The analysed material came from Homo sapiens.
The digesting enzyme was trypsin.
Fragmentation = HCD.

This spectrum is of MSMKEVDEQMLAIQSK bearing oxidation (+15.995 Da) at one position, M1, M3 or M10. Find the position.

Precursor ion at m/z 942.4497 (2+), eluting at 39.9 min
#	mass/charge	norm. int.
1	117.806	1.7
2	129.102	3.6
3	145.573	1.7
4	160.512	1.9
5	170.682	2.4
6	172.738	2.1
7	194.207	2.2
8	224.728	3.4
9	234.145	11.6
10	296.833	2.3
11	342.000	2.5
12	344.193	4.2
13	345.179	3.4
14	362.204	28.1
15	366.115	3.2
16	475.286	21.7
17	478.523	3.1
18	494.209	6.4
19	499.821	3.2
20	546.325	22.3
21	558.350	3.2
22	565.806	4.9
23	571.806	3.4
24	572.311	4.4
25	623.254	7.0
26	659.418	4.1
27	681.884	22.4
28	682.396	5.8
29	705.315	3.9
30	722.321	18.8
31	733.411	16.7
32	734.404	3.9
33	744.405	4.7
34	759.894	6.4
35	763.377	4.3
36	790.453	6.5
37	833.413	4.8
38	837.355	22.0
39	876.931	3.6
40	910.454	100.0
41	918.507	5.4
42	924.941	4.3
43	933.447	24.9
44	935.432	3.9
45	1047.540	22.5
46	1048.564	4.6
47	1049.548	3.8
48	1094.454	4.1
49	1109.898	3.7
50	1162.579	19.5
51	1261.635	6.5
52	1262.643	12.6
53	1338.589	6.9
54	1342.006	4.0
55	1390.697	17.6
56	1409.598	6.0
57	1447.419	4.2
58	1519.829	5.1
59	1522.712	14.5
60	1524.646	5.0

With the modification on M3 there is a fit to y14 2+ at 833.413 and y15 2+ at 876.931; with it on M1 there is not. Ion(s) b7 at 837.355, y9 at 1047.540 and y10 at 1162.579: match for M3, no match for M10. The modification lies on M3, hence MSM(ox)KEVDEQMLAIQSK.

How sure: 99%
Peaks accounted for: 129.102 y1-H2O, 234.145 y2, 344.193 y3-H2O, 345.179 y3-NH3, 362.204 y3, 366.115 b3, 475.286 y4, 494.209 b4, 546.325 y5, 623.254 b5, 659.418 y6, 705.315 b12 2+, 722.321 b6, 759.894 y13 2+, 790.453 y7, 833.413 y14 2+, 837.355 b7, 876.931 y15 2+, 910.454 prec-CH4SO 2+, 918.507 y8, 933.447 prec-H2O 2+, 1047.540 y9, 1094.454 b9, 1162.579 y10, 1261.635 y11, 1338.589 b11, 1390.697 y12, 1409.598 b12, 1522.712 b13